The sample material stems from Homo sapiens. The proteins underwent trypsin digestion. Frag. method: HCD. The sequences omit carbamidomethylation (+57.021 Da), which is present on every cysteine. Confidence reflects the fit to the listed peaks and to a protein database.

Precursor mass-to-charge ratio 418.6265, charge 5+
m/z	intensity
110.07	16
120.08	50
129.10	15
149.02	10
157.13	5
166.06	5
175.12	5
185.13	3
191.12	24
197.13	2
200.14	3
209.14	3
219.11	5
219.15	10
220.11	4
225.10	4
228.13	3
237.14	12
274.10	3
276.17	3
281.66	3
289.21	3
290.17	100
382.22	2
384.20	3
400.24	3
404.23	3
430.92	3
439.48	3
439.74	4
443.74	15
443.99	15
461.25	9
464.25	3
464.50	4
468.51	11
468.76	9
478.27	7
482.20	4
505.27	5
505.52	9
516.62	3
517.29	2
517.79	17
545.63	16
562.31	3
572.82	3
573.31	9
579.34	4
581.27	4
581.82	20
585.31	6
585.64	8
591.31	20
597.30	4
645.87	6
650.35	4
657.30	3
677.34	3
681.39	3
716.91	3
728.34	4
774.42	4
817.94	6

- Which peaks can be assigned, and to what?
  y1+ at 175.12, y2+ at 276.17, y4+ at 579.34, y4++ at 290.17, y6++ at 404.23, y7++ at 461.25, y8++ at 517.79, y9++ at 581.82, y10++ at 645.87, y10+++ at 430.92, y11++ at 681.39, y12++ at 716.91, y12+++ at 478.27, y13++ at 774.42, y13+++ at 516.62, y14++ at 817.94, y14+++ at 545.63, y15+++ at 591.31, b2+ at 219.11, b6+ at 657.30, b7+ at 728.34, y4-NH3+ at 562.31, y4-NH3++ at 281.66, y5-NH3+ at 677.34, y9-H2O++ at 572.82, y9-NH3++ at 573.31, a2+ at 191.12, AK internal at 200.14, VH-CO internal at 209.14, HS internal at 225.10, IN internal at 228.13, VH internal at 237.14, SDA internal at 274.10, FVH internal at 384.20, immonium H at 110.07, immonium F at 120.08

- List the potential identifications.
  AFVHSDAAKQINIDFRTR
Est. probability: 99%

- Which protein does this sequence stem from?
  Regulator of G-protein signaling 1 (RGS1, Q08116), residues 139 to 156.

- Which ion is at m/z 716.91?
  The signal at m/z 716.91 is annotated y12++: the last 12 residues (AAKQINIDFRTR), charge 2+.